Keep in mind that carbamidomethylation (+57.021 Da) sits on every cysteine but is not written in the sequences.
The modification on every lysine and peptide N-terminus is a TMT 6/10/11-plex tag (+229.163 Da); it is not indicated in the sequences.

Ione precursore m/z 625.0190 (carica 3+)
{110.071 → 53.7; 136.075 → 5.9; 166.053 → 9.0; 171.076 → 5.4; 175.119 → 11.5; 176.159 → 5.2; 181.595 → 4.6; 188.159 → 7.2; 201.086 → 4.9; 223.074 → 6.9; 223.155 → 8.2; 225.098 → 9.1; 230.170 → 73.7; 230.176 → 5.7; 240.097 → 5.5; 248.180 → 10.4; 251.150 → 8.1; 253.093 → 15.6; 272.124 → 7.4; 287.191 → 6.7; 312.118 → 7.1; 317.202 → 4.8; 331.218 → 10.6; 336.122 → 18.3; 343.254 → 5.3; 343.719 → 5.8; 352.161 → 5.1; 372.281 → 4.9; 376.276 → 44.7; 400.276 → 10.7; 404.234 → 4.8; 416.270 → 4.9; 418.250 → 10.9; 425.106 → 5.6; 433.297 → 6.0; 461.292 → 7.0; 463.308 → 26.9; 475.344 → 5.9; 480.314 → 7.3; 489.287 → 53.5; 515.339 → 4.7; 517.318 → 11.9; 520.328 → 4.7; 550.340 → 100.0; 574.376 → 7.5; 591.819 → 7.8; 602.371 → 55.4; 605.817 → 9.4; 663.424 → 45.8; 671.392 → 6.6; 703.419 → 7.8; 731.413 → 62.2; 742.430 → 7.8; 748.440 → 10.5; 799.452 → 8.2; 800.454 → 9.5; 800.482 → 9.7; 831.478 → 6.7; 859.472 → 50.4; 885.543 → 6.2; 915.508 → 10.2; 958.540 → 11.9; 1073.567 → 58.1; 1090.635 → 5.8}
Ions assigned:
mz,ion
376.276,y1 +K
463.308,y2 +S
550.340,y3 +S
663.424,y4 +L
800.482,y5 +H
915.508,y6 +D
331.218,b1 +T
418.250,b2 +S
489.287,b3 +A
602.371,b4 +L
731.413,b5 +E
859.472,b6 +Q
958.540,b7 +V
1073.567,b8 +D
605.817,b9^2 +H
223.155,y2-H2O^2
461.292,a3
574.376,a4
703.419,a5
831.478,a6
225.098,internal DH-CO
251.150,internal HL
253.093,internal DH
352.161,internal VDH
110.071,H immonium
230.170,whole tag
Best match: TSALEQVDHLSSK (high)
PTMs: only the fixed ones
Elemental formula: C75[13C]8H139N19[15N]2O27
Calculated mass: 1872.0358 Da
Precursor error: -0.4 ppm
Intensity explained: 74%
Bonds covered: 12 of 12
Taxon: Sus scrofa
Measured neutral mass: 1872.035 Da

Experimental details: Source species: Sus scrofa domesticus. The study compares lung proteomes of control pigs and pigs that breathed hydrogen sulfide, using this as a test case for MS2, SPS-MS3 and real-time-search MS3 acquisition of TMT-labelled peptides. All conditions are pooled in one TMT 11-plex, so each run holds a mix of control and H2S samples and differs only in acquisition method. Sample conditions: material: lung tissue; tmt mix: control and hydrogen sulfide inhalation lung samples; fraction: fraction 4. Proteolytic enzyme: trypsin. Recorded with HCD fragmentation (instrument: Orbitrap Fusion Lumos).